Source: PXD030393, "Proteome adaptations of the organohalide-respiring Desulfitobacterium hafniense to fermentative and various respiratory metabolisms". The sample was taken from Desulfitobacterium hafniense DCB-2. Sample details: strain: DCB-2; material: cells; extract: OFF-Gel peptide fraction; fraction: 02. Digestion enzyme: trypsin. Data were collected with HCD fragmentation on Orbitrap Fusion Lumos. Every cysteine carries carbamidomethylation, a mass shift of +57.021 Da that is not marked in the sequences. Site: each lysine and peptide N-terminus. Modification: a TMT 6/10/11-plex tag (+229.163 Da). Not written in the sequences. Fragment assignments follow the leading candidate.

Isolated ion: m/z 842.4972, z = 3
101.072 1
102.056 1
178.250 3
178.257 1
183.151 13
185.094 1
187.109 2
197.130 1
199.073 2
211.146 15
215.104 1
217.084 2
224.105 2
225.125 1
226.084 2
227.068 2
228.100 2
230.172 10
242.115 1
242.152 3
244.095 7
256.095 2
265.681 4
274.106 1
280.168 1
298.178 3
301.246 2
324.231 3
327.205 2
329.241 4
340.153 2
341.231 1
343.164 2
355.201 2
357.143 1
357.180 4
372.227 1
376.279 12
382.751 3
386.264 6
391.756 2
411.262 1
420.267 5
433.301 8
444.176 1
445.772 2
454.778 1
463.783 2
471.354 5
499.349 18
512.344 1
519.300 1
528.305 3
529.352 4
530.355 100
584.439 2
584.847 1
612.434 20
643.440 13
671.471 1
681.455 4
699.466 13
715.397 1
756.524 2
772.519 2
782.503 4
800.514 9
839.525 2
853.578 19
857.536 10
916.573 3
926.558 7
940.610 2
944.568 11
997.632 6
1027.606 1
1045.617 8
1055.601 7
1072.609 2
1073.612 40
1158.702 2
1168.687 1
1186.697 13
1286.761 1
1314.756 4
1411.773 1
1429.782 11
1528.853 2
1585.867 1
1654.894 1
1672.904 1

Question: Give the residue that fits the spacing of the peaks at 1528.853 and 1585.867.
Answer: The observed gap, 57.014, agrees with the residue mass of glycine (G), 57.021.

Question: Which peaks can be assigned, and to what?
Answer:
101.072,imm. Q
102.056,imm. E
183.151,internal-PL-CO
185.094,internal-SP
187.109,internal-DV-CO
199.073,internal-SE-H2O
211.146,internal-PL
215.104,internal-DV
217.084,internal-SE
224.105,internal-GSP-H2O
230.172,tag ion
242.115,internal-GSP
242.152,internal-LQ
244.095,internal-QD
256.095,internal-GSE-H2O
265.681,y3++
274.106,internal-GSE
280.168,internal-SPL-H2O
298.178,internal-SPL
301.246,a1
324.231,internal-PLL
329.241,b1
343.164,internal-QDV
355.201,internal-GSPL
357.180,internal-LQD
376.279,y1
386.264,b2
411.262,internal-SPLL
433.301,y2
471.354,a3
499.349,b3
512.344,y3-H2O
530.355,y3
584.439,a4
612.434,b4
643.440,y4
671.471,a5
681.455,b5-H2O
699.466,b5
756.524,y5
772.519,a6
782.503,b6-H2O
800.514,b6
839.525,b7-H2O
853.578,y6
857.536,b7
916.573,a8
926.558,b8-H2O
940.610,y7
944.568,b8
997.632,y8
1045.617,a9
1055.601,b9-H2O
1073.612,b9
1158.702,a10
1168.687,b10-H2O
1186.697,b10
1286.761,a11
1314.756,b11
1411.773,b12-H2O
1429.782,b12
1528.853,b13
1585.867,b14
1654.894,b15-H2O
1672.904,b15

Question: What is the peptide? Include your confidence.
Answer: VGILSTGSELQDVGSPLLPGK, probability 99%

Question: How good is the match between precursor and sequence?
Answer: Calculation gives m/z 842.4912, hence an error of +7.1 ppm.

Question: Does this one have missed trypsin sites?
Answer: No missed sites.

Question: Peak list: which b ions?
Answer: b1, b2, b3, b4, b5, b6, b7, b8, b9, b10, b11, b12, b13, b14 and b15.

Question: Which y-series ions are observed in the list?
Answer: y1, y2, y3, y4, y5, y6, y7 and y8.